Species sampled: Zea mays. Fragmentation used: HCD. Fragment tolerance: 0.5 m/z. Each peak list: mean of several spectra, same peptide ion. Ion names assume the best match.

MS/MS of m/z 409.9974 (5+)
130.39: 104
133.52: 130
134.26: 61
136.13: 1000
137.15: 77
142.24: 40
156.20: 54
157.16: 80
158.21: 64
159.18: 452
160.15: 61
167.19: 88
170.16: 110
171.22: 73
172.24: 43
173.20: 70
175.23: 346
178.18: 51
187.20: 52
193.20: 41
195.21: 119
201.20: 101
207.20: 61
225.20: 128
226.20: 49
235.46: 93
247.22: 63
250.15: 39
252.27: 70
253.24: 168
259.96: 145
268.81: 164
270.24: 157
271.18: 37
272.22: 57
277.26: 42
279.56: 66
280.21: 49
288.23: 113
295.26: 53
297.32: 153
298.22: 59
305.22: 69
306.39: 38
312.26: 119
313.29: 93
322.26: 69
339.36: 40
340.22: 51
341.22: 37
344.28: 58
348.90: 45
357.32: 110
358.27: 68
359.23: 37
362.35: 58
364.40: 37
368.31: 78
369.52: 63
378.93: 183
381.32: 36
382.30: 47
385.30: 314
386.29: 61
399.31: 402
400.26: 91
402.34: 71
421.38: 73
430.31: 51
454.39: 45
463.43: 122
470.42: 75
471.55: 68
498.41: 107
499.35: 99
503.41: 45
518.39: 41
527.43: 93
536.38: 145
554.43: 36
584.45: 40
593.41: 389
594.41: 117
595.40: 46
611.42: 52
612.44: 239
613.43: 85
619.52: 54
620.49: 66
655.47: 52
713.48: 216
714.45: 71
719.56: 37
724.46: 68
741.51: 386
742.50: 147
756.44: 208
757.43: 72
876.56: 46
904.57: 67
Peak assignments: 136.13 Imm-Y, 159.18 Imm-W, 175.23 y1, 252.27 b2-18, 253.24 b2-17, 268.81 y4^2+, 270.24 b2, 295.26 y2-17, 297.32 y5^2+, 312.26 y2, 357.32 a3, 368.31 b3-17, 378.93 y6^2+, 381.32 y3-18, 385.30 b3, 386.29 b3 isotope, 399.31 y3, 400.26 y3 isotope, 498.41 b4, 518.39 y4-18, 527.43 y8-18^2+, 536.38 y4, 593.41 y5, 612.44 b5, 613.43 b5 isotope, 713.48 a6, 724.46 b6-17, 741.51 b6, 742.50 b6 isotope, 756.44 y6, 757.43 y6 isotope, 904.57 b7
Possible peptides:
- LRDINEYAEWYGHSHR	0.99
Modified residues: none; Molecular formula: C91H128N28O27; Share of listed intensity explained: 58%; Residues the ladder does not order: L1-R2, A8-W10